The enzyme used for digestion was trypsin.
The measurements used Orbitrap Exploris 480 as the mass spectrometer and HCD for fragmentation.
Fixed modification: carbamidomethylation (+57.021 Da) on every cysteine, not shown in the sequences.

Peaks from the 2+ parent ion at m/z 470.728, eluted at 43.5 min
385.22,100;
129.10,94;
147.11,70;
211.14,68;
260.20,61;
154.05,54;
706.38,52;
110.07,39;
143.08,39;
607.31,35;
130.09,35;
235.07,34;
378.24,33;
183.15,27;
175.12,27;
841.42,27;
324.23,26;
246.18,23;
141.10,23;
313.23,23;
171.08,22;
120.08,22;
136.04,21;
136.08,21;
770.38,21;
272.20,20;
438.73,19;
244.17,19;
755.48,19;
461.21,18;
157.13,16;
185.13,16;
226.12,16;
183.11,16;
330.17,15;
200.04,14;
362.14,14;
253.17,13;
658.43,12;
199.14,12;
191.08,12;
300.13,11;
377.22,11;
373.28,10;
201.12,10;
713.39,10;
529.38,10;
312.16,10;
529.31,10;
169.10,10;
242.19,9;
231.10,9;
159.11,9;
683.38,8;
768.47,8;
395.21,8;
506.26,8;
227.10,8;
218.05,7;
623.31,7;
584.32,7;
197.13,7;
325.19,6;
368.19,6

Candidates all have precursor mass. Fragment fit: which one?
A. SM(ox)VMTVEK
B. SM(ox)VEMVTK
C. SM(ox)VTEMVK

Candidate C, SM(ox)VTEMVK. Count of matched b and y ions: 4 for A, 4 for B and 7 for C.

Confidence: confident
Peak identities: 147.11 = y1 | 246.18 = y2 | 377.22 = y3 | 506.26 = y4 | 607.31 = y5 | 706.38 = y6 | 235.07 = b2 | 129.10 = y1-H2O | 130.09 = y1-NH3 | 171.08 = b2-CH4SO | 438.73 = precursor-CH4SO²⁺